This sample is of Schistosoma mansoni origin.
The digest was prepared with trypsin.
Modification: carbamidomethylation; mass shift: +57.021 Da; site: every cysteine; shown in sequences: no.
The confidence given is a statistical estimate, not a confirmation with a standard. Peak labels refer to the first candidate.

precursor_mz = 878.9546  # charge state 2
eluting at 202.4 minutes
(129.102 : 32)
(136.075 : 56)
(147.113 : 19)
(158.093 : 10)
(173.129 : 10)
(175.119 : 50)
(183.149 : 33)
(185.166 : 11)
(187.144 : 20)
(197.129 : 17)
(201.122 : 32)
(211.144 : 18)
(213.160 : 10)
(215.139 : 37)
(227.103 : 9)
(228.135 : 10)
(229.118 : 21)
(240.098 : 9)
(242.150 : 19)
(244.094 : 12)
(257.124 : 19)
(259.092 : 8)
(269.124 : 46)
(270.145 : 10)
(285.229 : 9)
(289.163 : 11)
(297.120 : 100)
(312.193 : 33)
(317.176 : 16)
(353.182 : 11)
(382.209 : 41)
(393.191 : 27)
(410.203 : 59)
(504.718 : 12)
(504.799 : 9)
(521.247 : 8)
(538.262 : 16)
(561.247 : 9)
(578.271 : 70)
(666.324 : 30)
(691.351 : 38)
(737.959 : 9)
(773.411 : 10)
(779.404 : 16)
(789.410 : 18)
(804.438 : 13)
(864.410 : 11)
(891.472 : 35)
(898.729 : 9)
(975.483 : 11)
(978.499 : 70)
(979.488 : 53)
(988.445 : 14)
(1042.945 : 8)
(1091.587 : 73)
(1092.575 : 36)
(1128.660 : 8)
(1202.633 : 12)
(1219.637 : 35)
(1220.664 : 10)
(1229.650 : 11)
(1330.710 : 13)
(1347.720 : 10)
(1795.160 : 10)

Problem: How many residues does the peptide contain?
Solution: The peptide is 17 residues long.

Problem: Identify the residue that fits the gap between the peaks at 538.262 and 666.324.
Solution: The residue matching the gap of 128.062 is glutamine (Q), residue mass 128.059.

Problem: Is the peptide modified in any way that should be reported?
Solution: Yes, specifically cyclisation to pyroglutamate on the N-terminus.

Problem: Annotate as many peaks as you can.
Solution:
175.119  y1
393.191  y3
521.247  y4
578.271  y5
691.351  y6
804.438  y7
891.472  y8
978.499  y9
1091.587  y10
1219.637  y11
297.120  b4
410.203  b5
538.262  b6
666.324  b7
779.404  b8
158.093  y1-NH3
561.247  y5-NH3
269.124  a4
382.209  a5
173.129  int. LS-CO
201.122  int. LS
242.150  int. LQ
257.124  int. QQ

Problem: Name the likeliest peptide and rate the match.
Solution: (pyro)-QGGALQQLSSLLGQSMR
Confidence in the match: secure, 99%